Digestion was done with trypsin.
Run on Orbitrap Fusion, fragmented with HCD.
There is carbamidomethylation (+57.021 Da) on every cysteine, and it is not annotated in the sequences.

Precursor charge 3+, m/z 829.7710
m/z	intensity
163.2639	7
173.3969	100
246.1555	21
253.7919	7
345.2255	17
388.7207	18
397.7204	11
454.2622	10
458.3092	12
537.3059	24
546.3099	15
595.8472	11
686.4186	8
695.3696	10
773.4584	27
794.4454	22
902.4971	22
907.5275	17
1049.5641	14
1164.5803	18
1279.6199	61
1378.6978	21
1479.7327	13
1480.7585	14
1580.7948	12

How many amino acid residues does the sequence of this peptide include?
Number of residues: 23.

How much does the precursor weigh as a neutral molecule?
Taking the proton mass 1.00728 off the m/z and then multiplying by 3 gives 2486.291 Da.

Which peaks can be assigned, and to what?
y2 (246.1555), y3 (345.2255), y4 (458.3092), y6 (686.4186), y7 (773.4584), y8 (902.4971), y9 (1049.5641), y10 (1164.5803), y11 (1279.6199), y12 (1378.6978), y13 (1479.7327), y14 (1580.7948), b7 (695.3696), b8 (794.4454), b9 (907.5275)

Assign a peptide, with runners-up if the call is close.
PQAPVTTVLTTVDDFESEVLVAR
Posterior probability: 99%
Also possible: none

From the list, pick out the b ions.
b7, b8 and b9.

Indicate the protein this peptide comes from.
ATP-binding protein (FEAC_07720, A0A0D8FVM5), residues 279 to 301.

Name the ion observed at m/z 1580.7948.
It is y14 at m/z 1580.7948: the last 14 residues (TTVDDFESEVLVAR), charge 1+.